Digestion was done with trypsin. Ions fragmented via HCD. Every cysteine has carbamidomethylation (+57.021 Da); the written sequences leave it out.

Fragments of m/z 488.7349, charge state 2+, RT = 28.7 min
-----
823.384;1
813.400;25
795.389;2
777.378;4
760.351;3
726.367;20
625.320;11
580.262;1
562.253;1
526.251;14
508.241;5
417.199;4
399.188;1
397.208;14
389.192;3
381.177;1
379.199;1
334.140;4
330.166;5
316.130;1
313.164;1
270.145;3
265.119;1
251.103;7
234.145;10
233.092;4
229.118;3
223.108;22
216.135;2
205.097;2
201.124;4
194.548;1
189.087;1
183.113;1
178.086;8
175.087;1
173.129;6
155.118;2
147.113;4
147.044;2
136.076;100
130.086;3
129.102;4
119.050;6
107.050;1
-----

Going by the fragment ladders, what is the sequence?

Taking the precursor at m/z 488.7349 with its charge of 2+, we get a neutral mass of 975.455 Da.

For the y series, read from the C-terminus and start from water plus a proton (19.018):
y1 147.113: +128.095 = K
y2 234.145: +87.032 = S
y3 397.208: +163.063 = Y
y4 526.251: +129.043 = possibly E
y5 625.320: +99.069 = V
y6 726.367: +101.047 = T
y7 813.400: +87.033 = S
From the last y ion to the whole peptide (MH+): 163.06 = Y

The b series is read from the N-terminus and starts from a proton (1.007):
b2 251.103: +250.096 = a gap, perhaps S + Y
b 580.262: +329.159 = a stretch of undetermined residues
Spacing between the final b ion and MH+ minus water: 378.19 = a stretch of undetermined residues

These singly charged ions give only part of the sequence: YSTV<129.043>YSK.

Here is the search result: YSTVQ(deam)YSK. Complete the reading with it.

129.043: Q(deam), 129.043 by calculation
Its calculated mass is 975.455 Da, and the precursor gives 975.455.

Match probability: 99%
Fragment matches: imm. Y = 136.076, y7+ = 813.400, a2+ = 223.108, y6+ = 726.367, y3+ = 397.208, y4+ = 526.251, y5+ = 625.320, y2+ = 234.145, b2+ = 251.103, int TV-CO = 173.129, y4-H2O+ = 508.241, int TVQ(deam) = 330.166, y1+ = 147.113, y1-H2O+ = 129.102, int STVQ(deam) = 417.199, b2-H2O+ = 233.092, int TV = 201.124, b3-H2O+ = 334.140, y1-NH3+ = 130.086, int VQ(deam) = 229.118, y7-H2O+ = 795.389, y2-H2O+ = 216.135, int TV-H2O = 183.113, y5++ = 313.164, b5+ = 580.262, int ST = 189.087, b5-H2O+ = 562.253, y3-H2O+ = 379.199